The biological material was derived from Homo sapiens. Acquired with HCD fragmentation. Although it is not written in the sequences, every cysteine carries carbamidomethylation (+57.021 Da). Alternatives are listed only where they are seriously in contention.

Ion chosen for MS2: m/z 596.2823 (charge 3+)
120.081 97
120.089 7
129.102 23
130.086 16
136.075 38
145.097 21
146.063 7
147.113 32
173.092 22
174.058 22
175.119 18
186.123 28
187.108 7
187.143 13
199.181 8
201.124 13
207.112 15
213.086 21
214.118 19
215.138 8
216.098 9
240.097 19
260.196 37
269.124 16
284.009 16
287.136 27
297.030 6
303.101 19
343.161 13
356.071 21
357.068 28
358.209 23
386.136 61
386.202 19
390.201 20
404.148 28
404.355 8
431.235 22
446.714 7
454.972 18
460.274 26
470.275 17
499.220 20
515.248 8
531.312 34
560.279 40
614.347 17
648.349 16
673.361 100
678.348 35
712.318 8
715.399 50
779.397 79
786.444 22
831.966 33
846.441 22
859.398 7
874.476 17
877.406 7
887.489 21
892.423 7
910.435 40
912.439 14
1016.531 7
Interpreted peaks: 120.081 (F immonium), 129.102 (y1-H2O), 130.086 (y1-NH3), 145.097 (a2), 147.113 (y1), 173.092 (b2), 260.196 (y2), 269.124 (b3-H2O), 287.136 (b3), 343.161 (internal NVE), 358.209 (a4), 386.202 (b4), 390.201 (y7 2+), 446.714 (y8-H2O 2+), 460.274 (y4), 515.248 (b5), 531.312 (y5), 614.347 (y6-CH4SO), 678.348 (y6), 712.318 (b7-H2O), 715.399 (y7-CH4SO), 779.397 (y7), 846.441 (y8-CH4SO), 859.398 (b8-H2O), 877.406 (b8), 892.423 (y8-H2O), 910.435 (y8)
Ranking:
  ATNVEQSFMTM[+15.9949]AAEIK (99%)
PTMs: oxidation on M11
Molecular formula: C75H123N19O27S2
Calculated mass: 1785.8277 Da
Mass error: -1.5 ppm
Organism: Homo sapiens
Precursor neutral mass: 1785.825 Da